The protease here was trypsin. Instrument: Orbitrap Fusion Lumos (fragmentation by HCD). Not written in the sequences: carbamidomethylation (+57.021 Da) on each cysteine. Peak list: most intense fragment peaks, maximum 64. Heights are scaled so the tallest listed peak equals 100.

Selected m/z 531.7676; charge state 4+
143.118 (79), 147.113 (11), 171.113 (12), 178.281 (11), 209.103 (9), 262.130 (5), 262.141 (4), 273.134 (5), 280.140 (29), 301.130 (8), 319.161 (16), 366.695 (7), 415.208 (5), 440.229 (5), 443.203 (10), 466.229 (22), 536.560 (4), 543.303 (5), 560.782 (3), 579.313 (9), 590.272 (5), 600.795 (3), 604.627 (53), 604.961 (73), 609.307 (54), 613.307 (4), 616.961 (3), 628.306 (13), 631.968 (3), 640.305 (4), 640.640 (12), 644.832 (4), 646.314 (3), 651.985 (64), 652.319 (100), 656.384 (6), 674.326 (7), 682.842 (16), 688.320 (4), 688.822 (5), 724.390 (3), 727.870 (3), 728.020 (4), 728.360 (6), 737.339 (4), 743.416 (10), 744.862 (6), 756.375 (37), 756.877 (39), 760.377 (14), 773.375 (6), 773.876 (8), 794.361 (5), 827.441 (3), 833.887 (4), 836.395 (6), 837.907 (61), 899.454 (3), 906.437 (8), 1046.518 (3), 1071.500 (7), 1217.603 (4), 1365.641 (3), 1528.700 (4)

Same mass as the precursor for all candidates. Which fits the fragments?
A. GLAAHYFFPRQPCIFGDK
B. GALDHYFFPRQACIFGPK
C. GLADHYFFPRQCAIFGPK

A.

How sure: very strong, 99%
Interpreted peaks:
y16+++ isotope 652.319
a2 143.118
y14+++ isotope 604.961
y16+++ 651.985
y13++ 837.907
y10++ 609.307
y14+++ 604.627
y12++ isotope 756.877
y12++ 756.375
int(AAH) 280.140
y4 466.229
y3 319.161
y11++ 682.842
b7 760.377
y15+++ 628.306
b2 171.113
y1 147.113
int(AAHY) 443.203
int(AH) 209.103
y5 579.313
b13++ isotope 773.876
y14++ 906.437
int(HY) 301.130
y11-NH3++ 674.326
y7 836.395
b13++ 773.375
int(HY-CO) 273.134
y10 1217.603
b13-NH3 1528.700
b11++ 644.832
b6 613.307
y2 262.141
y9++ 560.782
y10-NH3++ 600.795